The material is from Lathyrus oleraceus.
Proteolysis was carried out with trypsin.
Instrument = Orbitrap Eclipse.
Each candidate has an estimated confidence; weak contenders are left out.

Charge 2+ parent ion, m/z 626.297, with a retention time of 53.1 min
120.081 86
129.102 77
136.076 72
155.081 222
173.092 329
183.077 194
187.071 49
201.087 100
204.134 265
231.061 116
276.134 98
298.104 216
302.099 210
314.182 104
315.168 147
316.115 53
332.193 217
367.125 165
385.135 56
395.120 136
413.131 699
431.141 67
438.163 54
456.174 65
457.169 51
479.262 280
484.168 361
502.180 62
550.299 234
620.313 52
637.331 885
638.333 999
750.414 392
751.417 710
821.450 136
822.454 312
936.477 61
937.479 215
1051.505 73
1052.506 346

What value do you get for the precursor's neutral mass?
Applying (m/z − 1.00728) × 2 yields 1250.579 Da.

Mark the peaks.
204.134 = y2; 332.193 = y3; 479.262 = y4; 550.299 = y5; 637.331 = y6; 750.414 = y7; 821.450 = y8; 936.477 = y9; 1051.505 = y10; 201.087 = b2; 316.115 = b3; 431.141 = b4; 502.180 = b5; 129.102 = y1-H2O; 314.182 = y3-H2O; 315.168 = y3-NH3; 183.077 = b2-H2O; 298.104 = b3-H2O; 413.131 = b4-H2O; 484.168 = b5-H2O; 173.092 = a2; 187.071 = int AD; 231.061 = int DD; 276.134 = int FQ; 302.099 = int ADD; 120.081 = imm. F

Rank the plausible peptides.
EADDALSAFQGK
Confidence: almost certain, 99%